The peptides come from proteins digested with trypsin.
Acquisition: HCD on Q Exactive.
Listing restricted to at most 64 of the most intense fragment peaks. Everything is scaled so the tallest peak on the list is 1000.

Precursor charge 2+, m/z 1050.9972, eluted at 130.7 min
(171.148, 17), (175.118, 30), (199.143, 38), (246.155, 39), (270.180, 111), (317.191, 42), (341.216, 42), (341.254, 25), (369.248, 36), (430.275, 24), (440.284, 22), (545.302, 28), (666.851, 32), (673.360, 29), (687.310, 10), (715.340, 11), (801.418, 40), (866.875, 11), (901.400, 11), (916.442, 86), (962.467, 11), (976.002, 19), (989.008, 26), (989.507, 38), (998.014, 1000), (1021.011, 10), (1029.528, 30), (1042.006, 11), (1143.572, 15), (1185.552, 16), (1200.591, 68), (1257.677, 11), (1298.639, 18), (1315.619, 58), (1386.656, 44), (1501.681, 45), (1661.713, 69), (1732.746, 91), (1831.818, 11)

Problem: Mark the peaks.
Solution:
171.148: a(2)
175.118: y(1)
199.143: b(2)
246.155: y(2)
270.180: b(3)
317.191: y(3)
341.216: int. VAVA
341.254: a(4)
369.248: b(4)
430.275: y(4)
440.284: b(5)
545.302: y(5)
673.360: y(6)
715.340: b(7)
801.418: y(7)
866.875: y(16)(2+)
901.400: b(9)
916.442: y(8)
1029.528: y(9)
1143.572: y(10)
1185.552: b(12)
1200.591: y(11)
1315.619: y(12)
1386.656: y(13)
1501.681: y(14)
1661.713: y(15)
1732.746: y(16)
1831.818: y(17)

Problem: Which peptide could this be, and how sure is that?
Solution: VVAVAC[Carbamidomethyl]DADGNIDQQDLAAR (prob. 0.99)

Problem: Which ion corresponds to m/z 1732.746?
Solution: m/z: 1732.746 | Ion: y(16) | Description: the last 16 residues (ACDADGNIDQQDLAAR), charge 1+

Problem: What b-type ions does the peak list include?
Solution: b2, b3, b4, b5, b7, b9 and b12.

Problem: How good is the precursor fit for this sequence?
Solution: From the calculated m/z, 1051.0026, an error of -5.1 ppm follows.